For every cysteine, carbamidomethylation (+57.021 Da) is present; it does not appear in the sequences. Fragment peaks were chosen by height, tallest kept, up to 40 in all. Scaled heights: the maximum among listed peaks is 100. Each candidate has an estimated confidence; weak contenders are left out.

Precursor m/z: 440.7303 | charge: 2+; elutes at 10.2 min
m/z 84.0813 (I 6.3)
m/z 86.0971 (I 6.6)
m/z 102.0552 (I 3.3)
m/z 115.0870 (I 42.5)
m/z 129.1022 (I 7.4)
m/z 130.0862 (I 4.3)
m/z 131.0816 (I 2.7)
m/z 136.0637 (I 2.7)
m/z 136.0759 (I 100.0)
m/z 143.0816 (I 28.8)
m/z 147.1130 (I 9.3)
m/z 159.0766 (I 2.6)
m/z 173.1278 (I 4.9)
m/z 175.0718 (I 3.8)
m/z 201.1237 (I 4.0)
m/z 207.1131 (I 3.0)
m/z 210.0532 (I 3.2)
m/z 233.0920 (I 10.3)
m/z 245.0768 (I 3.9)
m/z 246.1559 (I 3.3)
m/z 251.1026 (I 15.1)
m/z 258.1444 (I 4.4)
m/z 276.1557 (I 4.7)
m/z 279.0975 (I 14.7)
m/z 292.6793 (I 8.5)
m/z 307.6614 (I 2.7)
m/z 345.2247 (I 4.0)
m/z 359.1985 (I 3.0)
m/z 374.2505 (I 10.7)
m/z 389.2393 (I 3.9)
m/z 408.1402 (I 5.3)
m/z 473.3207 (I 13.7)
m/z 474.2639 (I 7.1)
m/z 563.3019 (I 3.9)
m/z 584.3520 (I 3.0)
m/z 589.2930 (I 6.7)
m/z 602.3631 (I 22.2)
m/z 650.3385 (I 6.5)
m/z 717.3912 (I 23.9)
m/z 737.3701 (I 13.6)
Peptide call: YDEVARK, 0.99
Modifications: none | Molecular formula: C38H61N11O13 | Calculated monoisotopic mass: 879.4450 Da | Precursor mass error: +1.2 ppm | Explained intensity: 59% | Cleavages seen: 5 of 6 | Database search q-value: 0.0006 | Protein match: Tropomyosin isoforms a/b/d/f (lev-11, Q22866) | Protein positions: 162-168 | Species: Caenorhabditis elegans
Annotation: 84.0813 is Imm-K-NH3; 102.0552 is Imm-E; 129.1022 is y1-H2O; 130.0862 is y1-NH3; 136.0759 is Imm-Y; 147.1130 is y1; 245.0768 is int DE; 251.1026 is a2; 279.0975 is b2; 292.6793 is y5-H2O++; 359.1985 is y6++; 374.2505 is y3; 408.1402 is b3; 473.3207 is y4; 584.3520 is y5-H2O; 602.3631 is y5; 717.3912 is y6

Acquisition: The study's record names Caenorhabditis elegans and Homo sapiens. The peptides result from digestion with trypsin. Spectra from Q Exactive HF, fragmentation method HCD.